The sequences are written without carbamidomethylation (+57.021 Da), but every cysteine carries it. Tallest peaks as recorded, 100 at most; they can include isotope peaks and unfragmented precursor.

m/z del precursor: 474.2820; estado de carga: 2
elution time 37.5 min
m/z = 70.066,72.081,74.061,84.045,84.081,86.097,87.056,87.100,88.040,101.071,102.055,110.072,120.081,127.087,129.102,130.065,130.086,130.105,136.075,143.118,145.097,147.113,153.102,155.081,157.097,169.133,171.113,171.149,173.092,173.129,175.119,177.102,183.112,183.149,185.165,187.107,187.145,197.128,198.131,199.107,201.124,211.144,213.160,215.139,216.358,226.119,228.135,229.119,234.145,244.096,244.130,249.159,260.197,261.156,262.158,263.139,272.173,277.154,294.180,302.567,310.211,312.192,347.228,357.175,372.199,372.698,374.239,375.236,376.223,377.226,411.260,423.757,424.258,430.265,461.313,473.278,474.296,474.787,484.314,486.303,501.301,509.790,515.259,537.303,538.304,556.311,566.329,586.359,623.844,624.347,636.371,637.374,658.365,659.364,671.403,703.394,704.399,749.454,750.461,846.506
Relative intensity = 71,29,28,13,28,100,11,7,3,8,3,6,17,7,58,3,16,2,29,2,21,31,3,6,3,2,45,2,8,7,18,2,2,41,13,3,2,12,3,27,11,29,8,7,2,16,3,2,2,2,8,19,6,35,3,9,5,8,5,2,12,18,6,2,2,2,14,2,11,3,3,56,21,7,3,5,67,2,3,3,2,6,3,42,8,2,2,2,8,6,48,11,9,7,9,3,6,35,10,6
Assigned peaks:
- 147.11: y1 +K
- 261.16: y2 +N
- 374.24: y3 +L
- 537.30: y4 +Y
- 636.37: y5 +V
- 749.45: y6 +L
- 846.51: y7 +P
- 423.76: y7 2+
- 199.11: b2 +TP
- 312.19: b3 +L
- 411.26: b4 +V
- 129.10: y1-H2O
- 130.09: y1-NH3
- 244.13: y2-NH3
- 294.18: b3-H2O
- 556.31: b5-H2O
- 74.06: a1
- 171.11: a2
- 183.15: int(PL-CO)
- 185.17: int(LV-CO)
- 211.14: int(PL)
- 213.16: int(LV)
- 228.14: int(LN)
- 249.16: int(YL-CO)
- 263.14: int(VY)
- 277.15: int(YL)
- 310.21: int(PLV)
- 376.22: int(LVY)
- 473.28: int(PLVY)
- 586.36: int(PLVYL)
- 70.07: immonium P
- 72.08: immonium V
- 84.08: immonium K-NH3
- 86.10: immonium L/I
- 87.06: immonium N
- 136.08: immonium Y
- 87.10: immonium L/I M+1
- 130.11: y1-H2O M+1
- 262.16: y2 M+1
- 377.23: int(LVY) M+1
- 424.26: y7 2+ M+1
- 538.30: y4 M+1
- 637.37: y5 M+1
- 750.46: y6 M+1
Best hit: TPLVYLNK (0.70); TPIVYLNK (0.30)
The sequence fits with Ile and with Leu.

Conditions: The digestion used trypsin. The measurements were made on Q Exactive HF.